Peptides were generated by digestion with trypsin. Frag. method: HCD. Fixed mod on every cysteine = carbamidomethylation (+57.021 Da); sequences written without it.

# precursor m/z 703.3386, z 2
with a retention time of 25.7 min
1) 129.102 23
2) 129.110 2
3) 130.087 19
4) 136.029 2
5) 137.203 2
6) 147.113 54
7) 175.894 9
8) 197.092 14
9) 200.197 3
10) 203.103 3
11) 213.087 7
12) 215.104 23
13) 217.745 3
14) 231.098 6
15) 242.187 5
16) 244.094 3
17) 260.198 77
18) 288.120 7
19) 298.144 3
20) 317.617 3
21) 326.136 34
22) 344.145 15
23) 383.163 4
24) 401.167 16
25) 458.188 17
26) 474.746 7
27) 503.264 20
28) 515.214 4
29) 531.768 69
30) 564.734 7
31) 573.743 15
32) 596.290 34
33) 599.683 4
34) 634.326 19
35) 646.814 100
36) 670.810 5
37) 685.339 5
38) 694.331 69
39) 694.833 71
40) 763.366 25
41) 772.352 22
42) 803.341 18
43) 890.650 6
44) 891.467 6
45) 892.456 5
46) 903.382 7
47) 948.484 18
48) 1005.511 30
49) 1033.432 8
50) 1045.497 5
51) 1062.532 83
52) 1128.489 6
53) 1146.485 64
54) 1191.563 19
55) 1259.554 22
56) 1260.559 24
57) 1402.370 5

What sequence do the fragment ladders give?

Precursor record: m/z 703.3386 | charge 2+ | neutral mass 1404.663 Da.

The y ladder begins at 19.018 (water plus a proton) and is read from the C-terminus:
y1 147.113: +128.095 = K
y2 260.198: +113.085 = L/I
y 634.326: +374.128 = a gap, left open
y 763.366: +129.040 = E
y 891.467: +128.101 = K
y 948.484: +57.017 = G
y 1005.511: +57.027 = G
y 1062.532: +57.021 = G
y 1191.563: +129.031 = E
The whole peptide (MH+) lies 214.11 above the last y ion, matching tentatively D + V, order unknown

The b series is read from the N-terminus and starts from a proton (1.007):
b2 215.104: +214.097 = tentatively D + V, order unknown
b3 344.145: +129.041 = E
b4 401.167: +57.022 = G
b5 458.188: +57.021 = G
b6 515.214: +57.026 = G
b8 772.352: +257.138 = tentatively E + K, or R + T, order unknown
b9 903.382: +131.030 = M
b11 1146.485: +243.103 = tentatively D + K, or D + Q, or E + N, or G + W, order unknown
b12 1259.554: +113.069 = L/I
The whole peptide (MH+ - H2O) lies 128.11 above the last b ion, matching K

Together the steps give [214.097 Da]EGGGKEM[243.103 Da]LK, with each open stretch written as its mass. Mass does not tell L from I, so L stands for either.

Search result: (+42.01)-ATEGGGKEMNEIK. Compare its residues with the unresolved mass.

214.097 Da is (+42.01)-AT, whose residues add up to 214.095.
243.103 Da is NE, whose residues add up to 243.086.
Its calculated mass is 1404.655 Da, and the precursor gives 1404.663.

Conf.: 0.99
Peaks accounted for: 646.81 is y12++ | 1062.53 is y10+ | 260.20 is y2+ | 694.83 is p-NH3++ | 531.77 is y10++ | 694.33 is p-H2O++ | 1146.49 is b11+ | 147.11 is y1+ | 596.29 is y11++ | 326.14 is b3-H2O+ | 1005.51 is y9+ | 763.37 is y6+ | 1260.56 is b12+ isotope | 129.10 is y1-H2O+ | 215.10 is b2+ | 772.35 is b8+ | 1259.55 is b12+ | 503.26 is y9++ | 1191.56 is y11+ | 634.33 is y5+ | 130.09 is y1-NH3+ | 948.48 is y8+ | 458.19 is b5+ | 401.17 is b4+ | 573.74 is b11++ | 344.15 is b3+ | 197.09 is b2-H2O+ | 564.73 is b11-H2O++ | 903.38 is b9+ | 474.75 is y8++ | 288.12 is TEG internal | 213.09 is TE-H2O internal | 231.10 is TE internal | 891.47 is y7+ | 1045.50 is y10-NH3+ | 242.19 is y2-H2O+ | 515.21 is b6+ | 383.16 is b4-H2O+ | 244.09 is NE internal | 203.10 is TE-CO internal